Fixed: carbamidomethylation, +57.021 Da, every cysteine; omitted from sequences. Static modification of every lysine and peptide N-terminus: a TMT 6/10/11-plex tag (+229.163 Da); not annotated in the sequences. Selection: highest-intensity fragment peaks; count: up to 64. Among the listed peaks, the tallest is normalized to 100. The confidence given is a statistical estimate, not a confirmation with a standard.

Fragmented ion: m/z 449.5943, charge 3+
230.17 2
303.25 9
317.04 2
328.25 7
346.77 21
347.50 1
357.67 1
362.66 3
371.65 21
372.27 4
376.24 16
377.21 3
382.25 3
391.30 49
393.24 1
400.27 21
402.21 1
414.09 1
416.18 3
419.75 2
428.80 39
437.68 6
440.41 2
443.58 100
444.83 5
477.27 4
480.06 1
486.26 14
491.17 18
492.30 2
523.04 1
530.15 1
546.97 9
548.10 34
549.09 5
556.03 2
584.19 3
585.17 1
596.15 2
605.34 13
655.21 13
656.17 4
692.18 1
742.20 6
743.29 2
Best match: SVPAASGGDK (prob. 99%)
Mods: only the fixed ones | Elemental formula: C52[13C]8H101N13[15N]2O19 | Calculated mass: 1345.7607 Da | Intensity explained: 91% | Bonds covered: 8 of 9 | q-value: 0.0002 | Protein match: Neurabin-2 (Ppp1r9b, Q6R891) | Position in protein: 154-163 | Neutral mass: 1345.761 Da | Order not shown by the fragments: P3-A4
Peaks accounted for:
303.25  y4(2+)
317.04  b1
328.25  b5(2+)
346.77  y5(2+)
362.66  b6-H2O(2+)
371.65  b6(2+)
376.24  y1
377.21  y1 M+1
382.25  y6(2+)
391.30  b7-H2O(2+)
400.27  b7(2+)
416.18  b2
419.75  b8-H2O(2+)
428.80  b8(2+)
443.58  parent-H2O(3+)
477.27  b9-H2O(2+)
486.26  b9(2+)
491.17  y2
492.30  y2 M+1
548.10  y3
549.09  y3 M+1
584.19  b4
585.17  b4 M+1
605.34  y4
655.21  b5
656.17  b5 M+1
742.20  b6
743.29  b6 M+1

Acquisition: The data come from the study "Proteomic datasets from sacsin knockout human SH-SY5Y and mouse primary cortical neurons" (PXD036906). Sample origin: Mus musculus. Protease for the digest: trypsin. Fragmentation technique: CID. Low-resolution MS/MS; allow 0.5 m/z on fragment masses.